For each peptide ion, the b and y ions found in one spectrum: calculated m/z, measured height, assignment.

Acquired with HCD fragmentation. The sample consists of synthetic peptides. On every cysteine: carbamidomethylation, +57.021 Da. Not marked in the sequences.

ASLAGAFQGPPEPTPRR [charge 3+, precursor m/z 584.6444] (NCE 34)
m/z 159.076 intensiteit 7 b(2)
m/z 175.119 intensiteit 10 y(1)
m/z 214.640 intensiteit 1 y(3)++
m/z 272.160 intensiteit 8 b(3)
m/z 313.690 intensiteit 4 y(5)++
m/z 343.198 intensiteit 3 b(4)
m/z 400.219 intensiteit 1 b(5)
m/z 426.738 intensiteit 3 y(7)++
m/z 428.273 intensiteit 2 y(3)
m/z 471.256 intensiteit 1 b(6)
m/z 475.264 intensiteit 13 y(8)++
m/z 503.775 intensiteit 27 y(9)++
m/z 567.804 intensiteit 13 y(10)++
m/z 618.325 intensiteit 1 b(7)
m/z 626.373 intensiteit 10 y(5)
m/z 641.339 intensiteit 28 y(11)++
m/z 676.857 intensiteit 15 y(12)++
m/z 705.368 intensiteit 100 y(13)++
m/z 740.886 intensiteit 92 y(14)++
m/z 746.383 intensiteit 1 b(8)
m/z 755.416 intensiteit 1 y(6)
m/z 789.407 intensiteit 1 b(16)++
m/z 797.428 intensiteit 21 y(15)++
m/z 803.405 intensiteit 1 b(9)
m/z 840.944 intensiteit 6 y(16)++
m/z 852.469 intensiteit 3 y(7)
m/z 949.521 intensiteit 2 y(8)
m/z 1006.543 intensiteit 3 y(9)
m/z 1134.601 intensiteit 1 y(10)
m/z 1324.653 intensiteit 1 b(14)

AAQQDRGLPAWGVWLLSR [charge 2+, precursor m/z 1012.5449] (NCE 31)
m/z 175.119 intensiteit 30 y(1)
m/z 262.151 intensiteit 7 y(2)
m/z 375.235 intensiteit 6 y(3)
m/z 626.315 intensiteit 21 b(12)++
m/z 670.327 intensiteit 10 b(6)
m/z 674.398 intensiteit 8 y(5)
m/z 675.849 intensiteit 7 b(13)++
m/z 755.936 intensiteit 100 y(13)++
m/z 768.889 intensiteit 11 b(14)++
m/z 773.467 intensiteit 6 y(6)
m/z 813.449 intensiteit 7 y(14)++
m/z 825.431 intensiteit 9 b(15)++
m/z 830.488 intensiteit 10 y(7)
m/z 840.432 intensiteit 18 b(8)
m/z 1016.568 intensiteit 8 y(8)
m/z 1184.657 intensiteit 55 y(10)
m/z 1194.601 intensiteit 11 b(11)
m/z 1350.691 intensiteit 25 b(13)
m/z 1354.763 intensiteit 19 y(12)
m/z 1536.771 intensiteit 5 b(14)
m/z 1649.855 intensiteit 5 b(15)
m/z 1849.971 intensiteit 7 b(17)

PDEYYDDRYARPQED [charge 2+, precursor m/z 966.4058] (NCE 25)
m/z 488.199 intensiteit 12 y(4)
m/z 517.754 intensiteit 8 y(8)++
m/z 575.268 intensiteit 24 y(9)++
m/z 722.810 intensiteit 14 b(11)++
m/z 783.283 intensiteit 10 b(6)
m/z 795.845 intensiteit 21 y(12)++
m/z 860.366 intensiteit 100 y(13)++
m/z 898.310 intensiteit 14 b(7)
m/z 899.887 intensiteit 30 b(14)++
m/z 1034.501 intensiteit 16 y(8)